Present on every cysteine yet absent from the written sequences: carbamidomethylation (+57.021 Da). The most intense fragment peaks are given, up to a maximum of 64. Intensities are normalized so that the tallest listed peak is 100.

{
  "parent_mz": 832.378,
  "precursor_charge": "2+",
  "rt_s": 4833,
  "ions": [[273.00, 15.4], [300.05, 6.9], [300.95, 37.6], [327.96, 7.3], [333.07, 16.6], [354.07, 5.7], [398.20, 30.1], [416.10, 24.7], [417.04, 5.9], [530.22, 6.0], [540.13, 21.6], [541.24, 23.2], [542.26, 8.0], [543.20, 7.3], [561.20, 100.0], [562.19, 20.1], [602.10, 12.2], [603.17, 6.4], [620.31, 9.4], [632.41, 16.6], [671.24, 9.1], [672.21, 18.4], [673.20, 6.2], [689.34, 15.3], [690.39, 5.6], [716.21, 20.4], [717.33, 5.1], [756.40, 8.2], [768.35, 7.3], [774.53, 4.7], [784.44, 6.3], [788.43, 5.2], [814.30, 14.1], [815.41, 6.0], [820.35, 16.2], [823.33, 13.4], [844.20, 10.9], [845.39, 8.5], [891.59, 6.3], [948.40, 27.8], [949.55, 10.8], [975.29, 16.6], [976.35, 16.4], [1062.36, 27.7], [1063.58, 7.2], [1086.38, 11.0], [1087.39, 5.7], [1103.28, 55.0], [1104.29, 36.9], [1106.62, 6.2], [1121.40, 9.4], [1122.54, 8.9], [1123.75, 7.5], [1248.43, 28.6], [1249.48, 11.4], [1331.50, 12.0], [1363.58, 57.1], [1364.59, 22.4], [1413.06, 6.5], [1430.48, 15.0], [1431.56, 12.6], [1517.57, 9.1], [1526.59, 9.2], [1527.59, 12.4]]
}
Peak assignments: 333.07: y_3; 561.20: y_5; 689.34: y_6; 820.35: y_7; 948.40: y_9; 1062.36: y_10; 1248.43: y_11; 1363.58: y_12; 1526.59: y_13; 300.95: b_2; 416.10: b_3; 602.10: b_4; 716.21: b_5; 844.20: b_7; 975.29: b_8; 1103.28: b_9; 1331.50: b_11; 1430.48: b_12; 1517.57: b_13; 671.24: y_6-H2O; 672.21: y_6-NH3; 398.20: b_3-H2O; 1086.38: b_9-NH3; 273.00: a_2; 823.33: parent-H2O++; 417.04: b_3 isotope; 562.19: y_5 isotope; 603.17: b_4 isotope; 673.20: y_6-NH3 isotope; 690.39: y_6 isotope; 717.33: b_5 isotope; 949.55: y_9 isotope; 1087.39: b_9-NH3 isotope; 1104.29: b_9 isotope; 1249.48: y_11 isotope; 1364.59: y_12 isotope; 1431.56: b_12 isotope
Shortlist:
#1 HYDWNGAMQPMVSK | 99%
PTMs: none
Chemical formula: C73H106N20O21S2
Matched intensity: 75%
Bond coverage: 11 of 13
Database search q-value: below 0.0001
Measured neutral mass: 1662.741 Da
Stretches of unproven order: G6-A7, P10-M11

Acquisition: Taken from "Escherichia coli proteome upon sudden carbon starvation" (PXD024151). Taxon: Escherichia coli. The sample: material: cells. Digestion of the proteins employed trypsin. Setup: LTQ Orbitrap Elite, CID. The fragment scans are low resolution (about ±0.5 m/z).